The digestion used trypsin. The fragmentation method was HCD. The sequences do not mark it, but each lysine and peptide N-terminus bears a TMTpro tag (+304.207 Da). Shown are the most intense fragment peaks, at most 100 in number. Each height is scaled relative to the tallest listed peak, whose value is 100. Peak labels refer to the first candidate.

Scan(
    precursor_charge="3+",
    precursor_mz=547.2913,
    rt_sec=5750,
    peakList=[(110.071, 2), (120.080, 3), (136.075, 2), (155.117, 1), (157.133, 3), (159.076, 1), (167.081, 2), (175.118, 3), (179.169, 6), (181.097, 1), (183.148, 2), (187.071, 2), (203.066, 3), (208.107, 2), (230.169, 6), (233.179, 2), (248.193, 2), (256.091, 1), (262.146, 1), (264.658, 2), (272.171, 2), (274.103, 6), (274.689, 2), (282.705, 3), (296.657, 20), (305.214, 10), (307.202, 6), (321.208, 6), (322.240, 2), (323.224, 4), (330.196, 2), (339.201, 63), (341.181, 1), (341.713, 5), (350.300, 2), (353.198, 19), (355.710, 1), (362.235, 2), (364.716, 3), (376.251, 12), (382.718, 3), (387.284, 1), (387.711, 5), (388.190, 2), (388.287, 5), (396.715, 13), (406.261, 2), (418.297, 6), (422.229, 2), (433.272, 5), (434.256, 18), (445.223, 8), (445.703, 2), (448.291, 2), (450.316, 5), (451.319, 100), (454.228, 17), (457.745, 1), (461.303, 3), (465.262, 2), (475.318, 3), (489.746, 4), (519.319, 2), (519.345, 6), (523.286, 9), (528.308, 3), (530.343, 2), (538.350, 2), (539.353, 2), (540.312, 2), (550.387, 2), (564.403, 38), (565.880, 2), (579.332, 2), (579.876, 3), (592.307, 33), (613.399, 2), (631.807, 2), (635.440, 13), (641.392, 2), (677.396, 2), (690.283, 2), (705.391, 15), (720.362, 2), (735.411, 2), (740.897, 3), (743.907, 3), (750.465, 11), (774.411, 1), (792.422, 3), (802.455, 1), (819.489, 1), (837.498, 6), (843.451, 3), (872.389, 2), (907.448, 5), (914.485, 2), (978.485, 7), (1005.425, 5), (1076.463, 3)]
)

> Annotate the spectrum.
internal-DA-CO at 159.076 | internal-DA at 187.071 | internal-SD at 203.066 | internal-SDA-H2O at 256.091 | internal-SDA at 274.103 | y2++ at 282.705 | intact tag at 305.214 | b1 at 376.251 | y1 at 451.319 | b2 at 523.286 | y2 at 564.403 | b3-H3PO4 at 592.307 | y3 at 635.440 | b3 at 690.283 | b4-H3PO4 at 705.391 | y4 at 750.465 | b5-H3PO4 at 792.422 | y5-H2O at 819.489 | y5 at 837.498 | b5-H2O at 872.389 | b6-H3PO4 at 907.448 | b7-H3PO4 at 978.485 | b6 at 1005.425 | b7 at 1076.463

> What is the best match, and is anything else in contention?
1. AM(+15.99)S(+79.97)LSDALK	0.99